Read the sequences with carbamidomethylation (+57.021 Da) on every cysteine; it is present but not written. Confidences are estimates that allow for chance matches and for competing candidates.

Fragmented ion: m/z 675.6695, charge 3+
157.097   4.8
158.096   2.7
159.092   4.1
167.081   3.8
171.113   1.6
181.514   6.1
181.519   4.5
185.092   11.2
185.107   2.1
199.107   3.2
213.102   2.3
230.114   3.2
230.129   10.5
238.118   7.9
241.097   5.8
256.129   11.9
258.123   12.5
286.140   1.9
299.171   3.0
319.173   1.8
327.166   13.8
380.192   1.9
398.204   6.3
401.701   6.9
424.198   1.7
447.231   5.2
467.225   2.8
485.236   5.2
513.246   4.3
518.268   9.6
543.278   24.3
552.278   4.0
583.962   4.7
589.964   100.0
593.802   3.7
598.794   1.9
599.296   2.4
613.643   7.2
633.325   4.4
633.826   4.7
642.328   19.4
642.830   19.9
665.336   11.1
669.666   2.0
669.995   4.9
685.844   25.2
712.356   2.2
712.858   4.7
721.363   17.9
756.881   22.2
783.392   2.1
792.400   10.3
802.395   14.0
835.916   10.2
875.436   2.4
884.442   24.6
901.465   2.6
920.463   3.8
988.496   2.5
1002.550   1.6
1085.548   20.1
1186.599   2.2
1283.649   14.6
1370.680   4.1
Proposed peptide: WAPSAAASPTPSVHFAGASGR
Posterior probability: 0.99
Mods: none; Matched intensity: 90%; Bond coverage: 17 of 20; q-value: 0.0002; Taxon: Chlamydomonas reinhardtii; Precursor neutral mass: 2023.987 Da
Marked peaks:
157.097   4.8 "int PS-CO"
158.096   2.7 "?"
159.092   4.1 "W immonium"
167.081   3.8 "int PS-H2O"
171.113   1.6 "int PT-CO"
181.514   6.1 "?"
181.519   4.5 "?"
185.092   11.2 "int PS"
185.107   2.1 "?"
199.107   3.2 "int PT"
213.102   2.3 "?"
230.114   3.2 "int SAA"
230.129   10.5 "a2"
238.118   7.9 "int APS-H2O"
241.097   5.8 "?"
256.129   11.9 "int APS"
258.123   12.5 "b2"
286.140   1.9 "int SPT"
299.171   3.0 "?"
319.173   1.8 "y3"
327.166   13.8 "int APSA"
380.192   1.9 "?"
398.204   6.3 "int PSAAA"
401.701   6.9 "y8++"
424.198   1.7 "b4-H2O"
447.231   5.2 "y5"
467.225   2.8 "?"
485.236   5.2 "int PSAAAS"
513.246   4.3 "b5"
518.268   9.6 "y6"
543.278   24.3 "y11++"
552.278   4.0 "?"
583.962   4.7 "?"
589.964   100.0 "y19+++"
593.802   3.7 "y12++"
598.794   1.9 "?"
599.296   2.4 "?"
613.643   7.2 "y20+++"
633.325   4.4 "y13-H2O++"
633.826   4.7 "y13-H2O++ 13C"
642.328   19.4 "y13++"
642.830   19.9 "y13++ 13C"
665.336   11.1 "y7"
669.666   2.0 "p-H2O+++"
669.995   4.9 "p-NH3+++"
685.844   25.2 "y14++"
712.356   2.2 "y15-H2O++"
712.858   4.7 "?"
721.363   17.9 "y15++"
756.881   22.2 "y16++"
783.392   2.1 "y17-H2O++"
792.400   10.3 "y17++"
802.395   14.0 "y8"
835.916   10.2 "y18++"
875.436   2.4 "y19-H2O++"
884.442   24.6 "y19++"
901.465   2.6 "y9"
920.463   3.8 "?"
988.496   2.5 "y10"
1002.550   1.6 "?"
1085.548   20.1 "y11"
1186.599   2.2 "y12"
1283.649   14.6 "y13"
1370.680   4.1 "y14"

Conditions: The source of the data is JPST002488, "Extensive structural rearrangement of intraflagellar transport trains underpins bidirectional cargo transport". The sample was taken from Chlamydomonas reinhardtii. Sample conditions: strain: CC-4422 (dhc1b-3, mt+); genotype: dhc1b-3 temperature-sensitive dynein-2 heavy chain mutant; material: cilia; treatment: 34 °C for 10 hours, in situ DSSO cross-linking; medium: Tris-acetate-phosphate (TAP); extract: DSSO cross-linked peptides, size exclusion chromatography fraction; fraction: SEC C4. The enzyme used for digestion was trypsin. The peptides were measured on Orbitrap Eclipse.